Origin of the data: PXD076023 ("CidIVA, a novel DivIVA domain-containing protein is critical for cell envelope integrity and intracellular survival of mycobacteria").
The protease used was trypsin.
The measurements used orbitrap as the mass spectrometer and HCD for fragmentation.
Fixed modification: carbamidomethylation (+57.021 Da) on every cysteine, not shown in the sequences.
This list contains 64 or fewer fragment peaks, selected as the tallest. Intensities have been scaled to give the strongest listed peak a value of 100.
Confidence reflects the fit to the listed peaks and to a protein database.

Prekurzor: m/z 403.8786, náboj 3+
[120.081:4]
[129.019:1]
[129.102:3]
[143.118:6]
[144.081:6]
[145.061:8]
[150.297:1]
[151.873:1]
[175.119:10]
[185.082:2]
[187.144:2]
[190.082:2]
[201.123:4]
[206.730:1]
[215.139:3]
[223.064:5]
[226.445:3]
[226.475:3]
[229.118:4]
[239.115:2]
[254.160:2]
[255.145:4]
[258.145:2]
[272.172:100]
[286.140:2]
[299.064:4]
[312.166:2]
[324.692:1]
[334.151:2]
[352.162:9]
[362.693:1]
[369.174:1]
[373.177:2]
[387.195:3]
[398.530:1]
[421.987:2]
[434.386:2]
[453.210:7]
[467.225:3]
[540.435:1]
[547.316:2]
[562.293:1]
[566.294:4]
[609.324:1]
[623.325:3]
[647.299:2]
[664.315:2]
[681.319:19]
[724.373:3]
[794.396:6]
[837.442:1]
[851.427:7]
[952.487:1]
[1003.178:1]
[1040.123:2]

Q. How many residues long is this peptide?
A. It contains 11 residues.

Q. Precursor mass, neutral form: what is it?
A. 1208.614 Da, obtained as 3 × (m/z − 1.00728).

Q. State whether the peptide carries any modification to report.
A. No, nothing to report.

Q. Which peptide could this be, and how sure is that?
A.
#1 SGIDLTHVDPR | 99%

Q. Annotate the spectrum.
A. 175.119 is y1 | 272.172 is y2 | 387.195 is y3 | 623.325 is y5 | 312.166 is y5 2+ | 362.693 is y6 2+ | 837.442 is y7 | 952.487 is y8 | 145.061 is b2 | 258.145 is b3 | 373.177 is b4 | 724.373 is b7 | 254.160 is y2-H2O | 255.145 is y2-NH3 | 187.144 is internal-LT-CO | 201.123 is internal-ID-CO | 215.139 is internal-LT | 229.118 is internal-ID | 239.115 is internal-TH | 286.140 is internal-GID | 352.162 is internal-HVD | 453.210 is internal-THVD | 467.225 is internal-DLTH